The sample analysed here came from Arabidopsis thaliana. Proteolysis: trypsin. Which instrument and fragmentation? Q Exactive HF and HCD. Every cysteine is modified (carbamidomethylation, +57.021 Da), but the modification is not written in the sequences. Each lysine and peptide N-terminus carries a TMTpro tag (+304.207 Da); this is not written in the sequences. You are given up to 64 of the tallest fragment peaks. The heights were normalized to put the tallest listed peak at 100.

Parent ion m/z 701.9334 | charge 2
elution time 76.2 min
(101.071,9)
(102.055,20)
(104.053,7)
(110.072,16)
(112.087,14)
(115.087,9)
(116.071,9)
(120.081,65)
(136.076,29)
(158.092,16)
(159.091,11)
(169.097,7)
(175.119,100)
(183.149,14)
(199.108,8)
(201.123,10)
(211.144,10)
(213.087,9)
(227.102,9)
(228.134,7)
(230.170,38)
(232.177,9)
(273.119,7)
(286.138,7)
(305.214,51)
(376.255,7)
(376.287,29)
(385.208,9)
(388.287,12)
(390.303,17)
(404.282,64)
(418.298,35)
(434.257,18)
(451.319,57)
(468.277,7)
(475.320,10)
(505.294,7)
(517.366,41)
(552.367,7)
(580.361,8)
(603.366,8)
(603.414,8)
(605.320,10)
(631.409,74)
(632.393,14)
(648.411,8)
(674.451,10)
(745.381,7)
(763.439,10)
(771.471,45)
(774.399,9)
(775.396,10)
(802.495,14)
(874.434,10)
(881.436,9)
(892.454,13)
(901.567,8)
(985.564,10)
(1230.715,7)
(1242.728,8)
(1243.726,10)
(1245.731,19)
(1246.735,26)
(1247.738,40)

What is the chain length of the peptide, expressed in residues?
It has 10 residues.

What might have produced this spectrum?
IVDAVVVLDR [very strong, 99%]

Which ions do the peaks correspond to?
175.119: y1; 305.214: intact tag; 771.471: y7; 517.366: b2; 418.298: b1; 390.303: a1; 158.092: y1-NH3; 802.495: b5; 112.087: immonium R-NH3; 632.393: b3; 985.564: y9; 385.208: int. VDAV; 901.567: b6; 286.138: int. VDA; 273.119: y2-NH3

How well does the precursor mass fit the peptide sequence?
The error is +0.5 ppm relative to the theoretical m/z of 701.9331.